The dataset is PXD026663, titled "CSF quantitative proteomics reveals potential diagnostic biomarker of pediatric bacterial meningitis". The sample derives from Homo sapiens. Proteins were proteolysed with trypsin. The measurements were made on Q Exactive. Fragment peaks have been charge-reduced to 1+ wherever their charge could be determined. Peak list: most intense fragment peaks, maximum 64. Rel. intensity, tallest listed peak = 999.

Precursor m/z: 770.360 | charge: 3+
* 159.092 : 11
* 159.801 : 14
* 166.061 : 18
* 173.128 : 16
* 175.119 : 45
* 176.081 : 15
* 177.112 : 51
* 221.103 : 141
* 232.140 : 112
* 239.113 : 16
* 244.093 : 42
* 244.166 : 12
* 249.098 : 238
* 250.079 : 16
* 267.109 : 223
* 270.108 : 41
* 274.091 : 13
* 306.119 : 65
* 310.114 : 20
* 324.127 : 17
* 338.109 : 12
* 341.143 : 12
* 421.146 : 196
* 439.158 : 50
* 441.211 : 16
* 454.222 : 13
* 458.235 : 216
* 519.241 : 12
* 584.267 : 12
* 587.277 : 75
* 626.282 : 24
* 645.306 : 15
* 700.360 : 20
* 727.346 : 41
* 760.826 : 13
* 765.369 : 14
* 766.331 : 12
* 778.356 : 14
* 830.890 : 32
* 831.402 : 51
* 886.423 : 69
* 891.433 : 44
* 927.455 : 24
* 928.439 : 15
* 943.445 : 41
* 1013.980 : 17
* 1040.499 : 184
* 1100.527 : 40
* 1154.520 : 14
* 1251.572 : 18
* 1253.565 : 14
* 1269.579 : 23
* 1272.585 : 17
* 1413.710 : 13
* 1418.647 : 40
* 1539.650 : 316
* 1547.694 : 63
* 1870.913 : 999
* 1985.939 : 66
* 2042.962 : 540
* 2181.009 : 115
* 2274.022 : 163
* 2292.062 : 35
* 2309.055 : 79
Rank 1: EHGDPLIEELNPGDALEPEGR, carrying a sodium ion in place of a proton (+21.982 Da) at an undetermined site, good
Protein: Cartilage acidic protein 1 (CRTAC1, Q9NQ79); Location: 383-403; Organism: Homo sapiens
Annotated peaks: y17 at 1870.913, y19 at 2042.962, b2-H2O at 249.098, b2 at 267.109, y4 at 458.235, b4-H2O at 421.146, y10 at 1040.499, y2 at 232.140, precursor at 2309.055, y5 at 587.277, y8 at 886.423, y18 at 1985.939, b3-H2O at 306.119, y14 at 1547.694, b4 at 439.158, y1 at 175.119, internal-GDA at 244.093, y20+++ at 727.346, y9 at 943.445, internal-GDP at 270.108, y13 at 1418.647, y15++ at 830.890, b11-H2O++ at 626.282, y17-NH3++ at 927.455, b11 at 1269.579, internal-HGD at 310.114, y6 at 700.360, b3 at 324.127, y4-NH3 at 441.211, a2 at 239.113, internal-PGDA at 341.143